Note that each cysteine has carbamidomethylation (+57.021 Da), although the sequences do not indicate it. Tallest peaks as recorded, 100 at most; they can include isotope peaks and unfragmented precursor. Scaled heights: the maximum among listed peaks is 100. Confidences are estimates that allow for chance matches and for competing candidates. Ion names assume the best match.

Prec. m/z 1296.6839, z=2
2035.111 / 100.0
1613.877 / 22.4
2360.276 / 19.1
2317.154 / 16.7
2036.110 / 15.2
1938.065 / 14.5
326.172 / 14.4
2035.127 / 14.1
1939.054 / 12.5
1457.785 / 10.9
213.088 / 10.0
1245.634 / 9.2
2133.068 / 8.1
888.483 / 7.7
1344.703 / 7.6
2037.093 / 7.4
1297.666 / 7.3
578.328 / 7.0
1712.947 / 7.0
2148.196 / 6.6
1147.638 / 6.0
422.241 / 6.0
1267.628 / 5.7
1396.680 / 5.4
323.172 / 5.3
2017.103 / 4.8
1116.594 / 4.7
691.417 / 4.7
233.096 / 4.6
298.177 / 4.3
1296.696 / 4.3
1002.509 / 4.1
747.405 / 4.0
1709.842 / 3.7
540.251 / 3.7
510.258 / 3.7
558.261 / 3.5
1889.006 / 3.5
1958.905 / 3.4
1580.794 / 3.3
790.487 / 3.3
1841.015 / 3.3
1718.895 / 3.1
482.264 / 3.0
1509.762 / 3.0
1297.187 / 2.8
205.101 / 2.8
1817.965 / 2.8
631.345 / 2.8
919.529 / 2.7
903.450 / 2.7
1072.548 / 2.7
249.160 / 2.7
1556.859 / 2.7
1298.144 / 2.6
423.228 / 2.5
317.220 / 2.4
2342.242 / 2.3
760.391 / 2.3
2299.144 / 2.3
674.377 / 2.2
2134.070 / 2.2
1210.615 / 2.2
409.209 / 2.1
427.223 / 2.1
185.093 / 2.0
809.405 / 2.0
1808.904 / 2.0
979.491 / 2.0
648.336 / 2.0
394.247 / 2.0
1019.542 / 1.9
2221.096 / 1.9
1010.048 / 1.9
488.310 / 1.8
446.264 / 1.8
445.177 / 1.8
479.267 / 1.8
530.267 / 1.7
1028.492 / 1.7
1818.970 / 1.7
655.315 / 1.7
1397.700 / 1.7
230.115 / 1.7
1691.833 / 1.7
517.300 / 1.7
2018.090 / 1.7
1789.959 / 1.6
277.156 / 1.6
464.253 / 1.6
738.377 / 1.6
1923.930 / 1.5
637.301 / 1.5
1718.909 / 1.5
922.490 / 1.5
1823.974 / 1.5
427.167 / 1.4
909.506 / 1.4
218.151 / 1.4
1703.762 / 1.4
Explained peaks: 218.151 y2 | 317.220 y3 | 446.264 y4 | 517.300 y5 | 631.345 y6 | 760.391 y7 | 888.483 y8 | 1116.594 y10 | 1245.634 y11 | 1344.703 y12 | 1457.785 y13 | 1556.859 y14 | 1613.877 y15 | 1712.947 y16 | 1841.015 y17 | 1938.065 y18 | 2035.111 y19 | 2148.196 y20 | 2360.276 y22 | 233.096 b2 | 445.177 b4 | 558.261 b5 | 655.315 b6 | 979.491 b9 | 1823.974 y17-NH3 | 2017.103 y19-H2O | 427.167 b4-H2O | 540.251 b5-H2O | 637.301 b6-H2O | 205.101 a2 | 530.267 a5 | 1296.696 precursor²⁺ | 185.093 PD-CO internal | 213.088 PD internal | 323.172 PPQ internal | 326.172 PDL internal | 422.241 PPQV internal | 423.228 PDLP internal | 479.267 PPQVG internal | 578.328 PPQVGV internal | 648.336 PDLPPQ internal | 1297.187 precursor²⁺ iso1 | 1939.054 y18 iso1 | 2018.090 y19-H2O iso1 | 2036.110 y19 iso1
Putative peptide: TMPDLPPQVGVLVELDKENAEVAK, probability 0.99
Modifications: none
Calculated mass: 2591.3517 Da
Cleavages seen: 19 of 23
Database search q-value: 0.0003
Source protein: Elongation factor Ts (tsf, A0ABY3YYW5)
Neutral mass: 2591.353 Da

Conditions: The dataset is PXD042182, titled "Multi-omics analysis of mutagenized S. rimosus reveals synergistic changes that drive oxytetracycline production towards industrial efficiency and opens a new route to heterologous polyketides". The sample originates from Streptomyces rimosus subsp. rimosus. Experimental condition: material: cells. The protease here was trypsin. Spectra were acquired on Q Exactive HF. Note that fragments of known charge are reported as if singly charged.